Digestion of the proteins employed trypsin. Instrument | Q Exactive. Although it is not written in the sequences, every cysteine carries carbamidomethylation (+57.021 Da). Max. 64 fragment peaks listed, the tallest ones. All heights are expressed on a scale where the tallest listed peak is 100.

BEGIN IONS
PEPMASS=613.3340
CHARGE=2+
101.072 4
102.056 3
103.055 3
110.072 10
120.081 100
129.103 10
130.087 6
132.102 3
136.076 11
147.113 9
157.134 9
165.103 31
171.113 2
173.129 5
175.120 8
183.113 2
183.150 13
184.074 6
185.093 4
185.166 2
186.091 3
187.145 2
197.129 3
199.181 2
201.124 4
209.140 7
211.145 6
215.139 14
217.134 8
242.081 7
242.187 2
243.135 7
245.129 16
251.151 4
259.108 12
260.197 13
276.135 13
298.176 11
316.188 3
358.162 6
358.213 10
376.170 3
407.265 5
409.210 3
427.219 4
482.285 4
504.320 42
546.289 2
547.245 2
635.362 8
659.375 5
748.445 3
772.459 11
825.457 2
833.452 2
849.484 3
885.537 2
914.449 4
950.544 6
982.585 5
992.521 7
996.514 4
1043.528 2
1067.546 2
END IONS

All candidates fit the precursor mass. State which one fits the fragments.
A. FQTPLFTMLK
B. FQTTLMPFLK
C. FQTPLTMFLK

FQTTLMPFLK, listed as B. b and y ions matched: 5 for A, 9 for B and 6 for C.

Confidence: 99%
Ions assigned:
m/z 101.07: Imm-Q
m/z 120.08: Imm-F
m/z 129.10: y1-H2O
m/z 130.09: y1-NH3
m/z 147.11: y1
m/z 187.15: TL-CO internal
m/z 197.13: TL-H2O internal
m/z 215.14: TL internal
m/z 217.13: PF-CO internal
m/z 242.19: y2-H2O
m/z 245.13: PF internal
m/z 259.11: b2-NH3
m/z 260.20: y2
m/z 276.14: b2
m/z 298.18: TTL-H2O internal
m/z 316.19: TTL internal
m/z 358.21: PFL internal
m/z 376.17: MPF internal
m/z 407.27: y3
m/z 504.32: y4
m/z 635.36: y5
m/z 748.45: y6
m/z 849.48: y7
m/z 950.54: y8